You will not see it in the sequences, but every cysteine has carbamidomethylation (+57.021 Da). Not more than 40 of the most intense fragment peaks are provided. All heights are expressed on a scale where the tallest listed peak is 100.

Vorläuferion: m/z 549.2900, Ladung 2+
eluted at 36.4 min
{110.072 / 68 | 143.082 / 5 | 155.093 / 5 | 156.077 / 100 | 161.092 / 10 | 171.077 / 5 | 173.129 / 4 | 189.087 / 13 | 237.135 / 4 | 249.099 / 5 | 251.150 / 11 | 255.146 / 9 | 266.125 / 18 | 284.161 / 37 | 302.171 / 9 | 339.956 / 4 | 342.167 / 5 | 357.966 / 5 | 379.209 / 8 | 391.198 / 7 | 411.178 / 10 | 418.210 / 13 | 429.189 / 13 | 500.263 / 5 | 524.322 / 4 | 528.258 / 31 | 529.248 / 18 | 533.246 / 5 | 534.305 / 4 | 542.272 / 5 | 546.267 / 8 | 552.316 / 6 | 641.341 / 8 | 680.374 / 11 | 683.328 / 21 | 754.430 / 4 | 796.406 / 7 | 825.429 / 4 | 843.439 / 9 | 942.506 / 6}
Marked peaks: 110.072 [imm H]; 156.077 [y1]; 161.092 [a2]; 171.077 [b2-H2O]; 189.087 [b2]; 237.135 [y2-H2O]; 251.150 [internal-LH]; 255.146 [y2]; 266.125 [internal-HQ]; 284.161 [b3-H2O]; 302.171 [b3]; 342.167 [y5++]; 379.209 [internal-LHQ]; 391.198 [internal-QYV]; 418.210 [y3]; 429.189 [internal-HQY]; 524.322 [a5]; 528.258 [y4-H2O]; 534.305 [b5-H2O]; 542.272 [internal-LHQY]; 546.267 [y4]; 552.316 [b5]; 680.374 [b6]; 683.328 [y5]; 796.406 [y6]; 825.429 [b7-H2O]; 843.439 [b7]; 942.506 [b8]
Matches: {"TSLLHQYVH": "high, 99%"}
Formula: C50H76N14O14
Precursor error: -1.0 ppm
Share of listed intensity explained: 85%
Bond coverage: 7 of 8
Protein: Ras-related protein Rab-7b (RAB7B, Q96AH8)
Protein positions: 22-30

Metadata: The sample under study is from Homo sapiens. MS/MS fragmentation: HCD.